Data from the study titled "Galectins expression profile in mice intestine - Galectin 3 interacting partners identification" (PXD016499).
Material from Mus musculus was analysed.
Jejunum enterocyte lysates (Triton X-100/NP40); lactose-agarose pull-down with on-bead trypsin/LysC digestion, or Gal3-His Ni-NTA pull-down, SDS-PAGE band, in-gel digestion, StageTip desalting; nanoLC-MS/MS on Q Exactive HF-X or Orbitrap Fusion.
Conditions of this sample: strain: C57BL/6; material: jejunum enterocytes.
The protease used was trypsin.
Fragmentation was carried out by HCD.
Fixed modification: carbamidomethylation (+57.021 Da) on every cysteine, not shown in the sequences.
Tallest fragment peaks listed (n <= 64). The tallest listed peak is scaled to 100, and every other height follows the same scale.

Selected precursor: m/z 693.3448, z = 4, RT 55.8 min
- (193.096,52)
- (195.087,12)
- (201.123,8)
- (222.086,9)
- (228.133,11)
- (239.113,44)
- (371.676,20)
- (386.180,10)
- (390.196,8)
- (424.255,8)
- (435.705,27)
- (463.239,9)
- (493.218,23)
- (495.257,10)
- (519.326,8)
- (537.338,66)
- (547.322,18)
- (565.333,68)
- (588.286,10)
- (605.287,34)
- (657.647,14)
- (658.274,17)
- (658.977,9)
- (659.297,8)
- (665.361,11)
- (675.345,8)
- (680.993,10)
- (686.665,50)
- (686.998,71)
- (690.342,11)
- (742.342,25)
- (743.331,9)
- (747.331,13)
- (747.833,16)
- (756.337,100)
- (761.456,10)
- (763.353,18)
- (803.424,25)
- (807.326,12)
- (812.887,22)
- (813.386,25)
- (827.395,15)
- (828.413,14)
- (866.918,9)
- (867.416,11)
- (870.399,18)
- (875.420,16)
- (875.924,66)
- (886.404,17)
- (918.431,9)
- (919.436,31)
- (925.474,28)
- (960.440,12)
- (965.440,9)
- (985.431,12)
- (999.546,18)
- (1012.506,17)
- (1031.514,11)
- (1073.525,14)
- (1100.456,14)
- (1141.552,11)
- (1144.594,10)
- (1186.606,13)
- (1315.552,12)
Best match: VWAHYEERPVEEVM[+15.9949]PVLEEKER (fairly confident)
Formula: C123H188N32O39S
Calculated monoisotopic mass: 2769.3432 Da
Precursor mass error: +2.5 ppm
Explained intensity: 11%
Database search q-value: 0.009
Taxon: Mus musculus
Neutral mass: 2769.350 Da
Residues whose order the peaks leave open: V1-P9, V10-E12, P15-V16, E18-R22
Assigned peaks:
803.424 → y6+
813.386 → b13++ M+1
812.887 → b13++
999.546 → y8+
763.353 → b12++
886.404 → b14++
690.342 → y5+
390.196 → b9+++